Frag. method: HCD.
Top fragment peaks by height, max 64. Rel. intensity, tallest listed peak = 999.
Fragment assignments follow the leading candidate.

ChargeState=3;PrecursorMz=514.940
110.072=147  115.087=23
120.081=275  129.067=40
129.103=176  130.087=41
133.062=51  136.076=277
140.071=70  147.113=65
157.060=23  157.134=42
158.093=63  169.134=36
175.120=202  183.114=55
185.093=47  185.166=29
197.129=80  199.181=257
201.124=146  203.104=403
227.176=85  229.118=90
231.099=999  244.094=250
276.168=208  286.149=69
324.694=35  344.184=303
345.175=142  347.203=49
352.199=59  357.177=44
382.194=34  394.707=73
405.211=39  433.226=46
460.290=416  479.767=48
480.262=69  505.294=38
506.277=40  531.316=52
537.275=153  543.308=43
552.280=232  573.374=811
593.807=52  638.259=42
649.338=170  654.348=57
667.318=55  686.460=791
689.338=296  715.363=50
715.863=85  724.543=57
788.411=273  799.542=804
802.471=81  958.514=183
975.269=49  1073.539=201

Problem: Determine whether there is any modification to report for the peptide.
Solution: Nope.

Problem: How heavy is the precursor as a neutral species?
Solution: 1541.798 Da [(m/z − 1.00728) × 3].

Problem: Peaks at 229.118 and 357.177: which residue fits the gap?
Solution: The spacing comes out at 128.059. That corresponds to glutamine (Q), residue mass 128.059.

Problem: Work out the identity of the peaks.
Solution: 175.120: y1 +R, 276.168: y2 +T, 405.211: y3 +E, 552.280: y4 +F, 689.338: y5 +H, 345.175: y5(2+), 788.411: y6 +V, 394.707: y6(2+), 958.514: y8 +GI, 479.767: y8(2+), 1073.539: y9 +D, 537.275: y9(2+), 593.807: y10(2+) +I, 715.363: y12(2+) +DQ, 229.118: b2 +ID, 357.177: b3 +Q, 158.093: y1-17, 649.338: y11-17(2+), 201.124: a2, 110.072: imm(H), 120.081: imm(F), 715.863: y12(2+) M+1

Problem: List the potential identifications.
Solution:
1. IDQIDGIVHFETR: 0.99
Likely co-fragmented peptide: TEIIILATR, 2+, precursor 515.32. Ions: 231.099: b2, 344.184: b3, 347.203: y3, 460.290: y4, 573.374: y5, 686.460: y6, 799.542: y7